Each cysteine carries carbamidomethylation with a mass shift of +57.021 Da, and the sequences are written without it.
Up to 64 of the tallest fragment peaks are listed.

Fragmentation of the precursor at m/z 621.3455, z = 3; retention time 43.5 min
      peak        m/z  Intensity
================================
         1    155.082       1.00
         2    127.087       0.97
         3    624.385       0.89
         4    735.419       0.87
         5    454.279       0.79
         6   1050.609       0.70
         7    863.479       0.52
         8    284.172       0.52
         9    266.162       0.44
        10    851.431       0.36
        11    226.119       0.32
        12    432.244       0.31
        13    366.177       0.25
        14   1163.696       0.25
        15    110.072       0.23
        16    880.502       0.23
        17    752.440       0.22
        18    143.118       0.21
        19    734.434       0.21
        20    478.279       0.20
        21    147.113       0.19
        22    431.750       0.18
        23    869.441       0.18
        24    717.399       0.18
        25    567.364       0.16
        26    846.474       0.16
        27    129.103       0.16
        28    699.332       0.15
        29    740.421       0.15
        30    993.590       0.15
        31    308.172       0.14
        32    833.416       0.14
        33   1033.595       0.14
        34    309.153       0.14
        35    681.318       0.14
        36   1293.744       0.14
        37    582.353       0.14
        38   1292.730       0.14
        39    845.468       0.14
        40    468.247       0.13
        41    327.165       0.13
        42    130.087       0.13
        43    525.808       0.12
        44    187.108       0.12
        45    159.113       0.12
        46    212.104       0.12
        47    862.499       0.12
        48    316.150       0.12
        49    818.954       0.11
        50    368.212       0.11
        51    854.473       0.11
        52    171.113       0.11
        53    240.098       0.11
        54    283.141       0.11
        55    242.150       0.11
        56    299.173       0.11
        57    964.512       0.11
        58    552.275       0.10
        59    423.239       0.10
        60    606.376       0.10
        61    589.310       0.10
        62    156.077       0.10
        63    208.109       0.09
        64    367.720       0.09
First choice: GPAGTSVELGLQQGIGLHK, 99%
Mods: none | Molecular formula: C81H136N24O26 | Share of listed intensity explained: 84% | Protein's organism: Homo sapiens | Precursor neutral mass: 1861.015 Da
Matched peaks: imm. H = 110.07 | a2 = 127.09 | y1-H2O = 129.10 | y1-NH3 = 130.09 | LG-CO internal = 143.12 | y1 = 147.11 | b2 = 155.08 | SV-CO internal = 159.11 | LG internal = 171.11 | SV internal = 187.11 | b3-H2O = 208.11 | b3 = 226.12 | LQ internal = 242.15 | y2-H2O = 266.16 | b4 = 283.14 | y2 = 284.17 | GLQ internal = 299.17 | GLH internal = 308.17 | SVE internal = 316.15 | PAGT internal = 327.17 | b5-H2O = 366.18 | y7-NH3^2 = 368.21 | y8-NH3^2 = 432.24 | y4 = 454.28 | y10^2 = 525.81 | b7-H2O = 552.28 | y5 = 567.36 | y11^2 = 582.35 | y6 = 624.39 | b8-H2O = 681.32 | b8 = 699.33 | y7-NH3 = 735.42 | y7 = 752.44 | y16^2 = 818.95 | y17-H2O^2 = 845.47 | b10-H2O = 851.43 | y17^2 = 854.47 | y8-NH3 = 863.48 | b10 = 869.44 | y8 = 880.50 | b11-H2O = 964.51 | y9 = 993.59 | y10 = 1050.61 | y11 = 1163.70 | y12 = 1292.73 | y12 isotope = 1293.74

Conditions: The sample originates from Homo sapiens. The fragments were produced by HCD.